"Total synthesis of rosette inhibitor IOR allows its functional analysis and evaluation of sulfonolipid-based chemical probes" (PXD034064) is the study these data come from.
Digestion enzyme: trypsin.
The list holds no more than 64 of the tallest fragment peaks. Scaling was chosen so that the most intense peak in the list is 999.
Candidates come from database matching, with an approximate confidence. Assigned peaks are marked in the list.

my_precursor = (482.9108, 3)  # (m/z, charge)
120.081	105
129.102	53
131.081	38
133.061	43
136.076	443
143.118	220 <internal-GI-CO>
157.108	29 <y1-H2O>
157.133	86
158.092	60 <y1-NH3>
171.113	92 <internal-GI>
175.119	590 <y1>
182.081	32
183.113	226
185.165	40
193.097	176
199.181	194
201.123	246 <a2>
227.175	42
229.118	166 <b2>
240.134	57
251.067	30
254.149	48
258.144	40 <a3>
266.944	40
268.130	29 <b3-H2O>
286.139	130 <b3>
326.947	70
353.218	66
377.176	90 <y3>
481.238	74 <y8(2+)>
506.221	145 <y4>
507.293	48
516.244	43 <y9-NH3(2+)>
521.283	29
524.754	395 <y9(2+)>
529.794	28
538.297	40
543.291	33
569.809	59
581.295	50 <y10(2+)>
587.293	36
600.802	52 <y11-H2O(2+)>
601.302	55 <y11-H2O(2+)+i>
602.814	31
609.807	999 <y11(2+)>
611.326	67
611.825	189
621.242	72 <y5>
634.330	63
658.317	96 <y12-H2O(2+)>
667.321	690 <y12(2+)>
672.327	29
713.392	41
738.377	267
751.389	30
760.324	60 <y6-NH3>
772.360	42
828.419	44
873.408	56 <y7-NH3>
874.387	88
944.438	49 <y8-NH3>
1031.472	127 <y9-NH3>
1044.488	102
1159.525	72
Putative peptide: LDGISAIRDESDR
Conf.: 80%
Other contenders: IDGISAIRDESDR (prob. 20%)
I/L variants: identical fragment masses.